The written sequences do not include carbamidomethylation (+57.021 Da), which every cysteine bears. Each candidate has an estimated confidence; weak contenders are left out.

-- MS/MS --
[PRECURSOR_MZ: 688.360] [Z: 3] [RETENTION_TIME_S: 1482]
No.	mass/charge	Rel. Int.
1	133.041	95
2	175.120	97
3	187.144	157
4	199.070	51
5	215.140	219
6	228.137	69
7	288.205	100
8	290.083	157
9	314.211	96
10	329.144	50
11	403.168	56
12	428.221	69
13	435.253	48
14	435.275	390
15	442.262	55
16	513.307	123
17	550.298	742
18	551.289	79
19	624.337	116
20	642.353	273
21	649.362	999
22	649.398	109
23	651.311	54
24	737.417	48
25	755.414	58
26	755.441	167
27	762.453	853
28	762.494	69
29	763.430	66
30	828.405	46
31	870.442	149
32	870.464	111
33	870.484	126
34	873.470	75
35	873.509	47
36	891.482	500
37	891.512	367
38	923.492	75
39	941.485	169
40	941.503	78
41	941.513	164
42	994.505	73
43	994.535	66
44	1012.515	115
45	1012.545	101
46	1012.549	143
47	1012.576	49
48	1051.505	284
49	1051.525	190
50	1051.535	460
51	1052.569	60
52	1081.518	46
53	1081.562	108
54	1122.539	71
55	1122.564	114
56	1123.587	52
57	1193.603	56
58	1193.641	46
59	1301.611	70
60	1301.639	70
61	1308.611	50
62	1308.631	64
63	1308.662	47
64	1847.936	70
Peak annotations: 175.12 [y1]; 187.14 [a2]; 215.14 [b2]; 228.14 [int VQ]; 288.21 [y2]; 290.08 [int CE]; 314.21 [b3]; 403.17 [int CEL]; 435.28 [y3]; 442.26 [b4]; 513.31 [b5]; 550.30 [y4]; 624.34 [b6-18]; 642.35 [b6]; 649.36 [y5]; 737.42 [b7-18]; 755.44 [b7]; 762.45 [y6]; 870.46 [b8]; 873.47 [y7-18]; 891.48 [y7]; 923.49 [b9-18]; 941.49 [b9]; 994.54 [b10-18]; 1012.55 [b10]; 1051.53 [y8]; 1122.56 [y9]; 1193.60 [y10]; 1301.61 [b12]; 1308.63 [y11]
Call: TIVQAEIDAACELVDFLR
ID confidence: 99%
Mods: only the fixed ones | Molecular formula: C90H147N23O30S | Calculated mass: 2062.0405 Da | Bonds covered: 16 of 17 | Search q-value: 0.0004 | Protein match: Multifunctional fusion protein (A0A0K0ES83) | Residues: 194-211 | Protein's organism: Strongyloides stercoralis | Measured neutral mass: 2062.058 Da | Order taken from the database: T1-I2

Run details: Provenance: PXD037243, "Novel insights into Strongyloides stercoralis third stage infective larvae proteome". Taxon: Strongyloides stercoralis. Recorded for this sample: material: infective third-stage larvae (iL3); time: 3 days agar plate culture; extract: RapiGest SF in TEAB lysate, tryptic digest. For digestion, trypsin was used. The peptides were measured on TripleTOF 5600.